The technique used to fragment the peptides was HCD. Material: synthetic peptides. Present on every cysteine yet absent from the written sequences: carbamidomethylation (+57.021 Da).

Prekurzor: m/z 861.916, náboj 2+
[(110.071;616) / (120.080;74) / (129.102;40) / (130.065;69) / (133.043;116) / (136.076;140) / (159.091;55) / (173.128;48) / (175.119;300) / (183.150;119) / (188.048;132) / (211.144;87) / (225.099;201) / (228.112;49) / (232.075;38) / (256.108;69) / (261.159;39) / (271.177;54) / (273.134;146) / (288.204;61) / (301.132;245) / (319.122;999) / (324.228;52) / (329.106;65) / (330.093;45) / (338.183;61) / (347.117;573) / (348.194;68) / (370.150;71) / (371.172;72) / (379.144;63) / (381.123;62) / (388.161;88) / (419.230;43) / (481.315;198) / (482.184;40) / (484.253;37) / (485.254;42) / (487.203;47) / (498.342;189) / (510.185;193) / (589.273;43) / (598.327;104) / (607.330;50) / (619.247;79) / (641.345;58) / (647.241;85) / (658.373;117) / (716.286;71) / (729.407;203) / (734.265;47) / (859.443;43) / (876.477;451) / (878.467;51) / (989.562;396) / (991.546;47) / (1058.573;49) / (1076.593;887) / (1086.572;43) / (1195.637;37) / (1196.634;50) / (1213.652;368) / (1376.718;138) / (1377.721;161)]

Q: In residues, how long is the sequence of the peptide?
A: 13 amino acid residues.

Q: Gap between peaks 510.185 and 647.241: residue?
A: The spacing comes out at 137.056. That corresponds to histidine (H), residue mass 137.059.

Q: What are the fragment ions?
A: {"y(1) +R": 175.119, "y(2) +L": 288.204, "y(4) +PI": 498.342, "y(5) +C": 658.373, "y(6) +A": 729.407, "y(7) +F": 876.477, "y(8) +I": 989.562, "y(9) +S": 1076.593, "y(10) +H": 1213.652, "y(10)^2": 607.330, "y(11) +Y": 1376.718, "b(2) +CW": 347.117, "b(3) +Y": 510.185, "b(4) +H": 647.241, "b(5) +S": 734.265, "y(2)-17": 271.177, "y(4)-17": 481.315, "y(5)-17": 641.345, "y(7)-17": 859.443, "y(9)-18": 1058.573, "y(10)-18": 1195.637, "y(10)-17": 1196.634, "y(10)-18^2": 598.327, "b(2)-18": 329.106, "a(1)": 133.043, "a(2)": 319.122, "a(3)": 482.184, "a(4)": 619.247, "int. PI-28": 183.150, "int. PI": 211.144, "int. HS": 225.099, "int. AC": 232.075, "int. IF": 261.159, "int. YH-28": 273.134, "int. YH": 301.132, "int. PIL": 324.228, "int. HSI": 338.183, "int. SIF": 348.194, "int. YHS-18": 370.150, "int. CPI": 371.172, "int. FAC": 379.144, "int. YHS": 388.161, "int. SIFA": 419.230, "int. HSIF": 485.254, "immonium H": 110.071, "immonium F": 120.080, "immonium Y": 136.076, "immonium W": 159.091, "y(11) iso1": 1377.721}

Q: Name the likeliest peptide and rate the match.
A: CWYHSIFACPILR, probability 99%

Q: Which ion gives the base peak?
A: The identity of the m/z 319.122 peak is a(2): the first 2 residues (CW), charge 1+, minus CO.

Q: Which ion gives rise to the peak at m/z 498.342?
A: The peak at m/z 498.342 is y(4): the last 4 residues (PILR), charge 1+.

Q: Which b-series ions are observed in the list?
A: b2, b3, b4 and b5.